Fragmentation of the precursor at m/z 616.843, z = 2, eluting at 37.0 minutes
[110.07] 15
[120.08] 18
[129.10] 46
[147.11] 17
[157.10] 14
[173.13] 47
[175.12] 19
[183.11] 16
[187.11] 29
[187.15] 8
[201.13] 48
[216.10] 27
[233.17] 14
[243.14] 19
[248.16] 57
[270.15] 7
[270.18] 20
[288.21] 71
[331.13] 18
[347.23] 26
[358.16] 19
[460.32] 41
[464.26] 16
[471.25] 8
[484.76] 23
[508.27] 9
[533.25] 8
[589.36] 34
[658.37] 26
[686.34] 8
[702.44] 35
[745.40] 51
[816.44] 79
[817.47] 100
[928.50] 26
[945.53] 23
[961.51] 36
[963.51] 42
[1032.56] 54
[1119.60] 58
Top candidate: LSSQDLELVTK (0.99)
Intensity explained: 59%
Bonds covered: 10 of 10
Protein's organism: Homo sapiens
Order not shown by the fragments: none
What each peak is: 129.10 = y1-H2O+, 147.11 = y1+, 173.13 = a2+, 183.11 = b2-H2O+, 201.13 = b2+, 216.10 = internal-SQ, 243.14 = internal-LE, 248.16 = y2+, 270.15 = b3-H2O+, 331.13 = internal-SQD, 347.23 = y3+, 460.32 = y4+, 464.26 = y8-H2O++, 471.25 = internal-DLEL, 508.27 = y9-NH3++, 589.36 = y5+, 702.44 = y6+, 817.47 = y7+, 928.50 = y8-NH3+, 945.53 = y8+, 1032.56 = y9+, 1119.60 = y10+

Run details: The sample material stems from Homo sapiens. Tandem mass spectra were obtained by HCD.